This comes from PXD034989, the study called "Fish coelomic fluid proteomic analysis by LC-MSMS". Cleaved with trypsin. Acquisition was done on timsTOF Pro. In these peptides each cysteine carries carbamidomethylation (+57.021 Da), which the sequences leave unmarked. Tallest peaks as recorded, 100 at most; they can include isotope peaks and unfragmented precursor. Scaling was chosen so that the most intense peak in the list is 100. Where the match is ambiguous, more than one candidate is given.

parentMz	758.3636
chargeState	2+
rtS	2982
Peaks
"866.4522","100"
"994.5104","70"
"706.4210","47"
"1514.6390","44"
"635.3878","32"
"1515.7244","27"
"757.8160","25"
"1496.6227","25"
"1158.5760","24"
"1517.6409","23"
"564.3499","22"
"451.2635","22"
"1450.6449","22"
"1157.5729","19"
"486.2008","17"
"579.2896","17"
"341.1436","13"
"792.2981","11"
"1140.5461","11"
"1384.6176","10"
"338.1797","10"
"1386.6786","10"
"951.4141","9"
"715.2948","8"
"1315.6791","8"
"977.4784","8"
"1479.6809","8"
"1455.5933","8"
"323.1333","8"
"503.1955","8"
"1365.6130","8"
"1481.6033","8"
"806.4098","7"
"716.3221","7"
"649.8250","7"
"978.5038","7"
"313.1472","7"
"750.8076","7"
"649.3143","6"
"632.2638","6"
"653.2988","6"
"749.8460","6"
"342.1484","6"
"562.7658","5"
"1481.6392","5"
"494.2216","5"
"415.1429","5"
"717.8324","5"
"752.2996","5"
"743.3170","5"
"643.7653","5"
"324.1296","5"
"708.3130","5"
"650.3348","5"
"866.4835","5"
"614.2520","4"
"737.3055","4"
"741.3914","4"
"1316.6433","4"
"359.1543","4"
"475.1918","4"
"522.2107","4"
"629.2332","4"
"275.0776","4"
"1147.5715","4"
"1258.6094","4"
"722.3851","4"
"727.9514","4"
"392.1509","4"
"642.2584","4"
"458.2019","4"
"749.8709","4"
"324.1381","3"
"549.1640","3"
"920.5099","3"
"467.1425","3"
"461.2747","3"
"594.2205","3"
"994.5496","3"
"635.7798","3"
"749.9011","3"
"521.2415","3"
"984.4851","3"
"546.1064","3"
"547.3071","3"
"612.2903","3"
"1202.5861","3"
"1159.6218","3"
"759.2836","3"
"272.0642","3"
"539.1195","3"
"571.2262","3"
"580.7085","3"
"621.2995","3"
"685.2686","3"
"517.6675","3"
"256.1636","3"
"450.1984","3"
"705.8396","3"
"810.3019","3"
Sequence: EAGTYQCAALLYR - 0.99
Theoretical neutral mass: 1514.7188 Da | Error: -4.0 ppm | Backbone bonds with an ion: 10 of 12 | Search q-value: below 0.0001
Labelled peaks:
| m/z | ion |
|---|---|
| 866.4522 | y7+ |
| 994.5104 | y8+ |
| 706.4210 | y6+ |
| 635.3878 | y5+ |
| 1515.7244 | prec+ |
| 1158.5760 | y9+ iso1 |
| 564.3499 | y4+ |
| 451.2635 | y3+ |
| 1157.5729 | y9+ |
| 579.2896 | y9++ |
| 341.1436 | b4-H2O+ |
| 792.2981 | b7-H2O+ |
| 1140.5461 | y9-NH3+ |
| 338.1797 | y2+ |
| 1386.6786 | y12+ |
| 977.4784 | y8-NH3+ |
| 649.3143 | y11-H2O++ |
| 632.2638 | b6-H2O+ |
| 749.8460 | prec-NH3++ |
| 342.1484 | b4-H2O+ iso1 |
| 359.1543 | b4+ |
| 1258.6094 | y10+ |
| 461.2747 | internal-ALLY |
| 621.2995 | y10-NH3++ |
| 256.1636 | internal-AAL |
| 450.1984 | internal-GTYQ |
| 810.3019 | b7+ |